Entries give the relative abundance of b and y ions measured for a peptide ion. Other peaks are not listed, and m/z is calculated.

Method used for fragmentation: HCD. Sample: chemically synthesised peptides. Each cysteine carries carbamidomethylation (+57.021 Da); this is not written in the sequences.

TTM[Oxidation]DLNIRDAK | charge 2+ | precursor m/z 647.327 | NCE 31
147.113,40% (y(1))
203.103,49% (b(2))
218.150,100% (y(2))
333.177,6% (y(3))
415.248,7% (y(7)^2)
465.165,23% (b(4))
489.278,29% (y(4))
546.279,61% (y(9)^2)
596.803,43% (y(10)^2)
602.362,23% (y(5))
716.405,64% (y(6))
829.489,52% (y(7))
944.516,76% (y(8))
1076.504,45% (b(9))
1091.551,36% (y(9))
1147.541,6% (b(10))

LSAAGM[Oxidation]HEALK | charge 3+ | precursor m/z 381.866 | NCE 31
147.113,100% (y(1))
201.123,31% (b(2))
260.197,26% (y(2))
299.171,16% (y(5)^2)
331.234,29% (y(3))
343.198,3% (b(4))
372.689,9% (y(6)^2)
401.200,42% (y(7)^2)
436.718,78% (y(8)^2)
460.277,33% (y(4))
472.237,26% (y(9)^2)
515.753,15% (y(10)^2)
597.336,55% (y(5))
744.371,10% (y(6))
801.392,38% (y(7))
872.429,31% (y(8))
884.393,4% (b(9))
943.467,2% (y(9))

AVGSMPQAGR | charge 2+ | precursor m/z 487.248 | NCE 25
171.113,27% (b(2))
175.119,1% (y(1))
228.134,6% (b(3))
264.648,7% (y(5)^2)
303.178,1% (y(3))
315.166,7% (b(4))
330.168,3% (y(6)^2)
402.195,3% (y(8)^2)
431.236,1% (y(4))
446.207,6% (b(5))
451.729,5% (y(9)^2)
528.289,74% (y(5))
659.329,14% (y(6))
746.361,10% (y(7))
803.383,100% (y(8))

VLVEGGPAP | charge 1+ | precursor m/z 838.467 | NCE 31
116.071,27% (y(1))
187.108,10% (y(2))
213.160,26% (b(2))
284.160,100% (y(3))
312.228,19% (b(3))
341.182,59% (y(4))
398.203,35% (y(5))
527.246,16% (y(6))
555.314,40% (b(6))
723.404,23% (b(8))

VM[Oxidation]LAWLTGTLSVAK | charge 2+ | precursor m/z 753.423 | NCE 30
147.113,14% (y(1))
218.150,5% (y(2))
247.111,76% (b(2))
360.195,68% (b(3))
404.250,13% (y(4))
431.232,40% (b(4))
617.312,12% (b(5))
675.404,29% (y(7))
730.396,5% (b(6))
776.451,58% (y(8))
889.535,64% (y(9))
1075.615,100% (y(10))
1146.652,46% (y(11))
1259.736,48% (y(12))

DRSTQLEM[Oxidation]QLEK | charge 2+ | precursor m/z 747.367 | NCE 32
147.113,100% (y(1))
276.155,50% (y(2))
389.239,29% (y(3))
415.704,27% (b(7)^2)
489.221,20% (b(8)^2)
588.274,53% (b(5))
701.358,69% (b(6))
830.400,94% (b(7))
1105.494,27% (b(9))